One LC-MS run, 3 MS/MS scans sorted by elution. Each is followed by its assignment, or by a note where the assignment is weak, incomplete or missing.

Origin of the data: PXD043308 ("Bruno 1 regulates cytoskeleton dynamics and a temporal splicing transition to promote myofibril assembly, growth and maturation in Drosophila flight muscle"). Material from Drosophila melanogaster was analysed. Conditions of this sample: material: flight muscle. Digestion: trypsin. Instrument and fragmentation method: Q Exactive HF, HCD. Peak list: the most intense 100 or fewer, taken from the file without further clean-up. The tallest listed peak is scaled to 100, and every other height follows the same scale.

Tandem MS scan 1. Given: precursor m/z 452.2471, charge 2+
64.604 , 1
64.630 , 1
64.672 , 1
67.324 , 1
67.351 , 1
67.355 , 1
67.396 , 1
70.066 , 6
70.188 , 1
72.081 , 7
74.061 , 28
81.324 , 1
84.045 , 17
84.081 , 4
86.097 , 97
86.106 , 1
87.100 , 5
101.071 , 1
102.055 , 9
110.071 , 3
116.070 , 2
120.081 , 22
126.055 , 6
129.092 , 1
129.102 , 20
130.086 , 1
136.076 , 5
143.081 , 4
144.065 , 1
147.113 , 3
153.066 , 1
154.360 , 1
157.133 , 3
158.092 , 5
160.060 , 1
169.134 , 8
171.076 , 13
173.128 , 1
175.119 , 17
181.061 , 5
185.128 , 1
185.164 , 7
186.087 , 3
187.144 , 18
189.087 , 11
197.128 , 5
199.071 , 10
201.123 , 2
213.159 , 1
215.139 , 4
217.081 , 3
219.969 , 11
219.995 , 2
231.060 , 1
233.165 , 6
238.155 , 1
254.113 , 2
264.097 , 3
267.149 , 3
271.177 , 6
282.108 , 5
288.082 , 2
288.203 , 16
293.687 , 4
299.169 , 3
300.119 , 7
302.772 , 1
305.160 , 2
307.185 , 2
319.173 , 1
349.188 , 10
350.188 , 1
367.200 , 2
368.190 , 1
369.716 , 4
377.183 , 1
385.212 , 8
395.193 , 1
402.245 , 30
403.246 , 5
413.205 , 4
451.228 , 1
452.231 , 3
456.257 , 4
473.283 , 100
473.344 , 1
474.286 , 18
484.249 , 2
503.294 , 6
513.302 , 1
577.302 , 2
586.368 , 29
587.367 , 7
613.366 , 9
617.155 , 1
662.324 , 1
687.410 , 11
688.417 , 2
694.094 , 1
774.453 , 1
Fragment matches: y1+ 175.119, y2+ 288.203, y3+ 402.245, y6+ 687.410, y7+ 774.453, b2+ 217.081, y1-NH3+ 158.092, y2-NH3+ 271.177, y3-NH3+ 385.212, b2-H2O+ 199.071, a1+ 102.055, a2+ 189.087, immonium V 72.081, immonium E-H2O 84.045, immonium L/I 86.097, immonium L/I 13C 87.100, y3+ 13C 403.246, y6+ 13C 688.417
Top hit: ESVVSNIR
Chance of being right: 0.60

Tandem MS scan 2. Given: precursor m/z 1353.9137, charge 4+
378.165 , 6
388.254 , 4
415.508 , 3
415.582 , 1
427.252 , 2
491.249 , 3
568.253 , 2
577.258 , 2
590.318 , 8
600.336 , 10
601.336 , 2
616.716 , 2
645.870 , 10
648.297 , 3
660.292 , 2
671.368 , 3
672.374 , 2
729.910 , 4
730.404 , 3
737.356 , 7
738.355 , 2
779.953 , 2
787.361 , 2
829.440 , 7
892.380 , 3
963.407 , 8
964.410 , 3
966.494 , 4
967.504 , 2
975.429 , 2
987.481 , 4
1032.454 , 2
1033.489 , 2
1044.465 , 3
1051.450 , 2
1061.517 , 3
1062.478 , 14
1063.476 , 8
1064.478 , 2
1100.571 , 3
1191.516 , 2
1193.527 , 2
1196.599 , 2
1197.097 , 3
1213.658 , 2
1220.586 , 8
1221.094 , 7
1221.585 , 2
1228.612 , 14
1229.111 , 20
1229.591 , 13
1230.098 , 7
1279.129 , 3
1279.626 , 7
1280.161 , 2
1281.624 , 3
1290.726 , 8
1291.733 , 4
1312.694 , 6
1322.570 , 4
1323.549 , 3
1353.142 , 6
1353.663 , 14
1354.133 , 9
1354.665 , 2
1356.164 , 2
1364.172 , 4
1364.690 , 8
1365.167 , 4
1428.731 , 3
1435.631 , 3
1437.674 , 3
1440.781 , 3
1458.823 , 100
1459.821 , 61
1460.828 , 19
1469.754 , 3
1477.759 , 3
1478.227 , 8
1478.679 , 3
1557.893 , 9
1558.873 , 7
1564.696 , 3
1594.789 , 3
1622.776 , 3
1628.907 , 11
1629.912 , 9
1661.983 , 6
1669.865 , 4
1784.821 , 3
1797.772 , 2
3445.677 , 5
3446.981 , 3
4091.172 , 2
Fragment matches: no ion series assigned
Top hit: no reliable match

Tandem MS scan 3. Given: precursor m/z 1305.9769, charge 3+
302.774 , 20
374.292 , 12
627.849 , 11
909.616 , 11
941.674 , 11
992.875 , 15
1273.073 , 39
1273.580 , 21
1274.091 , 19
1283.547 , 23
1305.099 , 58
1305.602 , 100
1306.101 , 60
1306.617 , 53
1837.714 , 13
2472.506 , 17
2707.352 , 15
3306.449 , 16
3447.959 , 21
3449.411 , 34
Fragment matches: no ion series assigned
Top hit: no confident match